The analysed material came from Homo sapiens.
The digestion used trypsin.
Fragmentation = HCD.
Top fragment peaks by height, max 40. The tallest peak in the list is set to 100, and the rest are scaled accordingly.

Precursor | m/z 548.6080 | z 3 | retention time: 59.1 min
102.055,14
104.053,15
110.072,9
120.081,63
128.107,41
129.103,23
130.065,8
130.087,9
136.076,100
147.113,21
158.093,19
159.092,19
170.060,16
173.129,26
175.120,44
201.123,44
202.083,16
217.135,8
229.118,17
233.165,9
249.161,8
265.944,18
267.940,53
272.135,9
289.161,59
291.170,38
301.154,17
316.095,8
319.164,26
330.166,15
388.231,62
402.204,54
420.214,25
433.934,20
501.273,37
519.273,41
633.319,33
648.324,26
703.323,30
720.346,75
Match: [+42.0106]-LYTVEYLSNMVGGR, probability 0.99
Modifications: acetylation on the N-terminus
Chemical formula: C73H114N18O23S
Precursor mass error: -0.2 ppm
From protein: Bleomycin hydrolase (BLMH, Q13867)
Species: Homo sapiens
Measured neutral mass: 1642.802 Da
Annotation: imm. E 102.055, imm. M 104.053, a1 128.107, imm. Y 136.076, y1-NH3 158.093, TV-CO internal 173.129, y1 175.120, TV internal 201.123, SN internal 202.083, VE internal 229.118, y3-NH3 272.135, y3 289.161, a2 291.170, b2-H2O 301.154, b2 319.164, TVE internal 330.166, y4 388.231, b3-H2O 402.204, b3 420.214, b4-H2O 501.273, y6 633.319, b5 648.324, y7-NH3 703.323, y7 720.346